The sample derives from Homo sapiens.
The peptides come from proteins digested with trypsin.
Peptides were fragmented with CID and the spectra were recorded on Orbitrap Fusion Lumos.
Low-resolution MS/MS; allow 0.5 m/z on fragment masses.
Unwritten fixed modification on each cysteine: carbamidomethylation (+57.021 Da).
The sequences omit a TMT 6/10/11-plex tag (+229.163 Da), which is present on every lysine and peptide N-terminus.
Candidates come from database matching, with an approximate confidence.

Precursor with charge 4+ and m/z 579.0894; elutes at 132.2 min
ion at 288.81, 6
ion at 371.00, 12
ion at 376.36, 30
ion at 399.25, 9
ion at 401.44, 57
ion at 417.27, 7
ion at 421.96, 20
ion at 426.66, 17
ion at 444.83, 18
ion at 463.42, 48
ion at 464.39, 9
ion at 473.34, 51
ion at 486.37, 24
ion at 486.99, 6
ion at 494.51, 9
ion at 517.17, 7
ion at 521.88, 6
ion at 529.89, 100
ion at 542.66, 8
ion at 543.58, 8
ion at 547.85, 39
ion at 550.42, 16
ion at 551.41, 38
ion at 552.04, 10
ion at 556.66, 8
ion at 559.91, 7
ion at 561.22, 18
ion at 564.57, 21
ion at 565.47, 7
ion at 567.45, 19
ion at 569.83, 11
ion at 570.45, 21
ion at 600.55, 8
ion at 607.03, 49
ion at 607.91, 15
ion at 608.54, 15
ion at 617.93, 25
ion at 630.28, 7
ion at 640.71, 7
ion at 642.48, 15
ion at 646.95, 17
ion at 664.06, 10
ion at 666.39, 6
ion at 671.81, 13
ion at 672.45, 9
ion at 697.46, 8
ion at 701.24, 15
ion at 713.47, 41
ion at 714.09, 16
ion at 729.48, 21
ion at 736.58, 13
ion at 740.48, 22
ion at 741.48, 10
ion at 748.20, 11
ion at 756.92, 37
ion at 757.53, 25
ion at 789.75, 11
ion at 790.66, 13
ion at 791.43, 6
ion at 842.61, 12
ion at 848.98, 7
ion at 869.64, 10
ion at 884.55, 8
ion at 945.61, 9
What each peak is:
376.36: y1
463.42: y2
288.81: y3²⁺
401.44: y5²⁺
444.83: y6²⁺
494.51: y7²⁺
551.41: y8²⁺
736.58: y11²⁺
630.28: b4
729.48: b5
550.42: b8²⁺
607.03: b9²⁺
664.06: b10²⁺
713.47: b11²⁺
756.92: b12²⁺
869.64: b14²⁺
748.20: b12-H2O²⁺
842.61: b6 or y13²⁺
464.39: y2 M+1
Ranked matches:
- AELSVLEQLNVSPQISK (99%)
Modified residues: only the fixed ones
Monoisotopic mass: 2312.3357 Da
Mass error: -3.1 ppm
Matched intensity: 38%
Cleavages seen: 11 of 16
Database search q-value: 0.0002
Species: Homo sapiens